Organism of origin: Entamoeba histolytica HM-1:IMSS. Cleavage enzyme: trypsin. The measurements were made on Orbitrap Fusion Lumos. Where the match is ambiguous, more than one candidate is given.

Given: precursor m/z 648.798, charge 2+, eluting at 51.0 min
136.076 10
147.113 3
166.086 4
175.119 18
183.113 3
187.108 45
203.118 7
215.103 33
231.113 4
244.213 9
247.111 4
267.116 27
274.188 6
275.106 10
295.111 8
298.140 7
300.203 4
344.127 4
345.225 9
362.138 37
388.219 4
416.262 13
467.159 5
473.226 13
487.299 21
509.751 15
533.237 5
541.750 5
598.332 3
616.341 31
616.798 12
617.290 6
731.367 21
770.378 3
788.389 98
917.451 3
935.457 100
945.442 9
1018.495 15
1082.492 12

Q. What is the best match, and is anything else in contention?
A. DVM(+15.99)FGDEAAAVR, firm

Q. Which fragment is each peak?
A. 935.457 = y9+; 788.389 = y8+; 187.108 = a2+; 362.138 = b3+; 215.103 = b2+; 616.341 = y6+; 267.116 = internal M(+15.99)F-CO; 731.367 = y7+; 487.299 = y5+; 175.119 = y1+; 1018.495 = y10-CH4SO+; 509.751 = y10-CH4SO++; 416.262 = y4+; 616.798 = p-CH4SO++; 1082.492 = y10+; 345.225 = y3+; 295.111 = internal M(+15.99)F; 298.140 = b3-CH4SO+; 274.188 = y2+; 467.159 = internal M(+15.99)FGD; 541.750 = y10++; 533.237 = y10-NH3++; 344.127 = b3-H2O+; 247.111 = internal VM(+15.99); 770.378 = y8-H2O+; 917.451 = y9-H2O+; 598.332 = y6-H2O+

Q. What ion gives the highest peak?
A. The peak at m/z 935.457 belongs to y9+, i.e. the last 9 residues (FGDEAAAVR), charge 1+.

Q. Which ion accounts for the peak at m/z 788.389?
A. The annotation at m/z 788.389 is y8+, which stands for the last 8 residues (GDEAAAVR), charge 1+.

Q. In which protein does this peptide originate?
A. Actin-related protein 2 (EHI_111050, C4M5I6), residues 49 to 60.

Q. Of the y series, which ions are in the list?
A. y1, y2, y3, y4, y5, y6, y7, y8, y9 and y10.